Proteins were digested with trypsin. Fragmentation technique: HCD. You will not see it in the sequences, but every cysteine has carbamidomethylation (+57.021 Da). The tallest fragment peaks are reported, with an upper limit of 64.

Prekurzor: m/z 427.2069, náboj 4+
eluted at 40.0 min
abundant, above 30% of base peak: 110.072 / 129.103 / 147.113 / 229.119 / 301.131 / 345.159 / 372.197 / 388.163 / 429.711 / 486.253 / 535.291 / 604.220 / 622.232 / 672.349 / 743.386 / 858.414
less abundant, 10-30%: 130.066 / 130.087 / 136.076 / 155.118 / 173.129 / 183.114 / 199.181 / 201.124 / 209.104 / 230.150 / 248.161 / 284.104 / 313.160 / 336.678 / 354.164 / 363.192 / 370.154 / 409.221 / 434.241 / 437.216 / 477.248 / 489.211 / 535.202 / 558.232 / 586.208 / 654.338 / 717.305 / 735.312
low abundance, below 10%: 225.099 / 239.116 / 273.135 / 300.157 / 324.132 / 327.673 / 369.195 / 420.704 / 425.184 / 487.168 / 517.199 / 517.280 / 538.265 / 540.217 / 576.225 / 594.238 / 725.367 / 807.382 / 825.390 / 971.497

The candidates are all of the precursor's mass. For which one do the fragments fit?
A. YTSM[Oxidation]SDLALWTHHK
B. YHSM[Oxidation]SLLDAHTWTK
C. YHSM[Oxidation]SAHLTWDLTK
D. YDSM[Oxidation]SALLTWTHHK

Select B (YHSM[Oxidation]SLLDAHTWTK).

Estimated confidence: 0.98
Marked peaks: 110.072: immonium H; 129.103: y1-H2O; 130.087: y1-NH3; 136.076: immonium Y; 147.113: y1; 173.129: internal-SL-CO; 183.114: internal-SL-H2O; 201.124: internal-SL; 209.104: internal-AH; 225.099: internal-HS; 229.119: internal-LD; 230.150: y2-H2O; 239.116: internal-HT; 248.161: y2; 273.135: a2; 300.157: internal-LDA; 301.131: b2; 324.132: internal-DAH; 327.673: y5-H2O 2+; 336.678: y5 2+; 363.192: y6-H2O 2+; 370.154: b3-H2O; 372.197: y6 2+; 388.163: b3; 420.704: y7-H2O 2+; 429.711: y7 2+; 434.241: y3; 437.216: internal-LDAH; 477.248: y8-H2O 2+; 486.253: y8 2+; 517.280: y4-H2O; 535.202: b4; 535.291: y4; 558.232: b5-CH4SO; 594.238: a5; 604.220: b5-H2O; 622.232: b5; 654.338: y5-H2O; 672.349: y5; 717.305: b6-H2O; 735.312: b6; 743.386: y6; 858.414: y7; 971.497: y8